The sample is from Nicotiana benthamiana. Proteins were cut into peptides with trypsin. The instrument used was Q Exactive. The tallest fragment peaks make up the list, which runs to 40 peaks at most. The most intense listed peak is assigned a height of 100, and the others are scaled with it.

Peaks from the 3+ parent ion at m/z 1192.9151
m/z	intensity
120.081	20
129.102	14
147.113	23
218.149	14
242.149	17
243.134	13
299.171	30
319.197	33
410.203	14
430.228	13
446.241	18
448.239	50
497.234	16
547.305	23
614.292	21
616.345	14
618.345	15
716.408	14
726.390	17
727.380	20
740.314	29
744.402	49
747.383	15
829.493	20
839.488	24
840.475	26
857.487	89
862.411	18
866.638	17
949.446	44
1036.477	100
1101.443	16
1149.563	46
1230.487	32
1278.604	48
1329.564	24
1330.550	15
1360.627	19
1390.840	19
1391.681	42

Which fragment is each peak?
y1 = 147.113; y2 = 218.149; y3 = 319.197; y4 = 448.239; y5 = 547.305; y6 = 618.345; y7 = 747.383; y8 = 862.411; y9 = 949.446; y10 = 1036.477; y11 = 1149.563; y12 = 1278.604; y13 = 1391.681; y25^2 = 1360.627; b2 = 242.149; b3 = 299.171; b8 = 744.402; b9 = 857.487; y1-H2O = 129.102; y4-H2O = 430.228; b8-H2O = 726.390; b8-NH3 = 727.380; a8 = 716.408; a9 = 829.493; int. IE = 243.134; int. PGNLD = 497.234; immonium F = 120.081

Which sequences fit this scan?
- IQGIGAGFIPGNLDQDVM[+15.9949]DEVIEISSDEAVETAK (confidence 98%)

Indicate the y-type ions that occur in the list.
y1, y2, y3, y4, y5, y6, y7, y8, y9, y10, y11, y12, y13 and y25.